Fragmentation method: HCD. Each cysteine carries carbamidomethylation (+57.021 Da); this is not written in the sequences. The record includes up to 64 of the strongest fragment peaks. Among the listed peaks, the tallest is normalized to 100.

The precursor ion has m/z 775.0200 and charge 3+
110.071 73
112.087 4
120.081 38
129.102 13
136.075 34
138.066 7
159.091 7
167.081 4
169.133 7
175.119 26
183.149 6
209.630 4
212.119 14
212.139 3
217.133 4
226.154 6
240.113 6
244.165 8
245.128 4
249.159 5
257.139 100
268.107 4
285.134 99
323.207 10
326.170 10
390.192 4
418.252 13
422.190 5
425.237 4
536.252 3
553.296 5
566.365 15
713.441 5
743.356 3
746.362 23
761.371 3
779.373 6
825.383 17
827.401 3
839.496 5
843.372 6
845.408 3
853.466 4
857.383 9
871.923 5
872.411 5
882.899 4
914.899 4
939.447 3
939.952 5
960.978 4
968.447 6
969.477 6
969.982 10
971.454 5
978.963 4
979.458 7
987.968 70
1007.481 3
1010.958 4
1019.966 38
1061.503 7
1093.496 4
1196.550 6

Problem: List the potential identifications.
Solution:
  HFPLDVQWNDLDYM(+15.99)DSRR | 0.99

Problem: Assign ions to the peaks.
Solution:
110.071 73 imm H
112.087 4 imm R-NH3
120.081 38 imm F
129.102 13 ?
136.075 34 imm Y
138.066 7 ?
159.091 7 imm W
167.081 4 ?
169.133 7 ?
175.119 26 y1
183.149 6 ?
209.630 4 y3++
212.119 14 ?
212.139 3 ?
217.133 4 internal FP-CO
226.154 6 ?
240.113 6 ?
244.165 8 ?
245.128 4 internal FP
249.159 5 ?
257.139 100 a2
268.107 4 ?
285.134 99 b2
323.207 10 ?
326.170 10 internal PLD
390.192 4 y6-CH4SO++
418.252 13 y3
422.190 5 y6++
425.237 4 internal PLDV
536.252 3 y8++
553.296 5 internal PLDVQ
566.365 15 ?
713.441 5 ?
743.356 3 ?
746.362 23 ?
761.371 3 ?
779.373 6 y6-CH4SO
825.383 17 y13-CH4SO++
827.401 3 ?
839.496 5 ?
843.372 6 y6
845.408 3 ?
853.466 4 ?
857.383 9 y13++
871.923 5 ?
872.411 5 ?
882.899 4 y14-CH4SO++
914.899 4 y14++
939.447 3 ?
939.952 5 ?
960.978 4 ?
968.447 6 ?
969.477 6 ?
969.982 10 ?
971.454 5 ?
978.963 4 ?
979.458 7 ?
987.968 70 y16-CH4SO++
1007.481 3 ?
1010.958 4 y16-H2O++
1019.966 38 y16++
1061.503 7 y17-CH4SO++
1093.496 4 y17++
1196.550 6 ?

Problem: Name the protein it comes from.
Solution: Lysosomal alpha-glucosidase (GAA, P10253), residues 395 to 412.

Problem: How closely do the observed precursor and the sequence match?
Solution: The m/z should be 775.0235 in theory, so the error is -4.6 ppm.

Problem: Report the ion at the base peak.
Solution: m/z 257.139 is identified as a2, representing the first 2 residues (HF), charge 1+, minus CO.